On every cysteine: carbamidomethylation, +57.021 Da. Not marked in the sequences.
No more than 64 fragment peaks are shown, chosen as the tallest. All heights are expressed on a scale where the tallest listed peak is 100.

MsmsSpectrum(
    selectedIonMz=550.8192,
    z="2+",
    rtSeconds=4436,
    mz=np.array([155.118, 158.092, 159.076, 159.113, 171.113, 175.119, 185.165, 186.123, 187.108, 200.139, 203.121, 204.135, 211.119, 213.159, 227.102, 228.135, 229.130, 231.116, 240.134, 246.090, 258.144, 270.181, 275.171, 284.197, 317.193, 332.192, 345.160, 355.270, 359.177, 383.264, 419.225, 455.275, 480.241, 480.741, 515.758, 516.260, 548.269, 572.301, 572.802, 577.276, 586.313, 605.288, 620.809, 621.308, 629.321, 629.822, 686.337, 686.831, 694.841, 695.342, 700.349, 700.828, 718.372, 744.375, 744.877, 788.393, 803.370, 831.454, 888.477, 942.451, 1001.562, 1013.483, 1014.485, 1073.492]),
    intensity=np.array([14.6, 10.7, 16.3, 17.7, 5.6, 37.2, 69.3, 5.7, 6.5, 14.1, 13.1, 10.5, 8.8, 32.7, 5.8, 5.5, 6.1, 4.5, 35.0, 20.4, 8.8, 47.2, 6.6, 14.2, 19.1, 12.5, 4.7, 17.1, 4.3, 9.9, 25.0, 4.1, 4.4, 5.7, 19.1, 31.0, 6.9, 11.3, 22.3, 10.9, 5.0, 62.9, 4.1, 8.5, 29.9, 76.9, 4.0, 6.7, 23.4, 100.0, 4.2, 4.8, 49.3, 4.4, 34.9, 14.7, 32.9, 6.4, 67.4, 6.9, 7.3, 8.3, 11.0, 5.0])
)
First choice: VLGLIGESGAGK
Assignment confidence: near certain
Modifications: none
Precursor error: +0.1 ppm
Intensity explained: 39%
Order not shown by the fragments: G11-K12
Fragment ions: 204.135 (y2+), 275.171 (y3+), 332.192 (y4+), 419.225 (y5+), 548.269 (y6+), 605.288 (y7+), 718.372 (y8+), 831.454 (y9+), 888.477 (y10+), 1001.562 (y11+), 213.159 (b2+), 270.181 (b3+), 383.264 (b4+), 186.123 (y2-H2O+), 187.108 (y2-NH3+), 258.144 (y3-NH3+), 185.165 (a2+), 355.270 (a4+), 284.197 (internal LGL)

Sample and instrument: Species listed for the study: Alteromonas macleodii and Ruegeria pomeroyi DSS-3. Protein digestion was performed with trypsin. Spectra from Orbitrap Fusion.